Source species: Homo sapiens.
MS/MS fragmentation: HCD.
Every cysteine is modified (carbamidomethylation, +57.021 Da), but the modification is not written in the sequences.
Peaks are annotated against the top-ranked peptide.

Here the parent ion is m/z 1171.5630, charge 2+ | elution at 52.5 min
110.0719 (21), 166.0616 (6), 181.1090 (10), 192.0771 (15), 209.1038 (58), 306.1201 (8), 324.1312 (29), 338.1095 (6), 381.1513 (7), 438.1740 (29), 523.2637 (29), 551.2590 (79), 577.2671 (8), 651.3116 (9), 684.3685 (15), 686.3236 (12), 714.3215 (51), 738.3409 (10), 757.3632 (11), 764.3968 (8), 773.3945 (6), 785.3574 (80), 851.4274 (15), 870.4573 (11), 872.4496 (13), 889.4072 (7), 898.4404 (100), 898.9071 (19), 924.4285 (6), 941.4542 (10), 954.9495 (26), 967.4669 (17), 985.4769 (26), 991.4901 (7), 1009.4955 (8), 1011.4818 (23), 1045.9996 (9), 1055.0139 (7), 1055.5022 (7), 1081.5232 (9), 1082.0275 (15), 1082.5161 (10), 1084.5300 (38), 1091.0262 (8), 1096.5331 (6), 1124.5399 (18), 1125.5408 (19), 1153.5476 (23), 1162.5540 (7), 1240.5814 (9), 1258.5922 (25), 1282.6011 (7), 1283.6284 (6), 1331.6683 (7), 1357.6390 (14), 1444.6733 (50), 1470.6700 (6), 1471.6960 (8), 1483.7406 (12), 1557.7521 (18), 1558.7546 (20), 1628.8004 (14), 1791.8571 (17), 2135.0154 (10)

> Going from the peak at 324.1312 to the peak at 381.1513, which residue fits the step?
Delta = 57.0201; match: glycine (G) (residue mass 57.0215).

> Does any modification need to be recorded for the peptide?
None.

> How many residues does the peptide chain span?
Number of residues: 23.

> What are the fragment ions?
y7 684.3685
y9 +ST 872.4496
y11 +PD 1084.5300
y13 +WS 1357.6390
y14 +S 1444.6733
y15 +I 1557.7521
y16 +A 1628.8004
y17 +Y 1791.8571
b2 +AH 209.1038
b3 +D 324.1312
b4 +G 381.1513
b5 +G 438.1740
b6 +I 551.2590
b7 +Y 714.3215
b8 +A 785.3574
b9 +I 898.4404
b10 +S 985.4769
b12 +WS 1258.5922
b14 +PD 1470.6700
b18^2 954.9495
b20^2 +LS 1055.0139
b3-18 306.1201
b10-18 967.4669
b11-18 1153.5476
b12-18 1240.5814
b17-18^2 889.4072
b20-18^2 1045.9996
b21-18^2 1081.5232
a2 181.1090
a6 523.2637
a7 686.3236
a8 757.3632
precursor-18^2 1162.5540
internal PDSTHL 651.3116
immonium H 110.0719
b21-18^2 isotope 1082.0275
y15 isotope 1558.7546

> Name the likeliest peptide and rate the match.
AHDGGIYAISWSPDSTHLLSASG 0.99

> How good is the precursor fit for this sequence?
With a calculated m/z of 1171.5560, the error comes to +6.0 ppm.

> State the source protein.
WD repeat-containing protein 1 (WDR1, O75083), residues 232 to 254.

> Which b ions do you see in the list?
b2, b3, b4, b5, b6, b7, b8, b9, b10, b12, b14, b18 and b20.

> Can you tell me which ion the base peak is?
That's b9 at m/z 898.4404, in other words the first 9 residues (AHDGGIYAI), charge 1+.